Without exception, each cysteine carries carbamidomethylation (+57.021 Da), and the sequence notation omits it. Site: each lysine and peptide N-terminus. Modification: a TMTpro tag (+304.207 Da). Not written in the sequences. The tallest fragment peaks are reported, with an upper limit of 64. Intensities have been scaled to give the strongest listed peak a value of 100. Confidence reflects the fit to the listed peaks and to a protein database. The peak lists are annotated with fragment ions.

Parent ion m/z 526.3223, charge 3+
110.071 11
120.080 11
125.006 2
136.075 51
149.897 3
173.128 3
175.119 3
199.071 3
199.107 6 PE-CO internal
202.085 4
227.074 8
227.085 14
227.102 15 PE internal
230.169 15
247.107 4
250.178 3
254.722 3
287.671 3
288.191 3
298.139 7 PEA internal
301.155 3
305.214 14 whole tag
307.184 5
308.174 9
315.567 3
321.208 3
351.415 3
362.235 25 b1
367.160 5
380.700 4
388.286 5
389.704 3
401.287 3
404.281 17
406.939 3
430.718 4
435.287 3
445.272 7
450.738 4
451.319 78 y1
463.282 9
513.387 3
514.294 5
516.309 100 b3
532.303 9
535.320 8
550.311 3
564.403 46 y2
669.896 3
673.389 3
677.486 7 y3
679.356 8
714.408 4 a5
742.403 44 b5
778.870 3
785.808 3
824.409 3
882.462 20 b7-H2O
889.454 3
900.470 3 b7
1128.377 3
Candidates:
- GPGPEASLLK - 0.99
Mods: only the fixed ones; Elemental formula: C59[13C]14H123N13[15N]4O20; Matched intensity: 56%; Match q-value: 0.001; Order not shown by the fragments: P2-G3, P4-E5, A6-S7

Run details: Proteins were digested with trypsin. The instrument was Orbitrap Exploris 480. Multiply charged fragments may be listed at their singly charged m/z, since the data were charge-deconvoluted.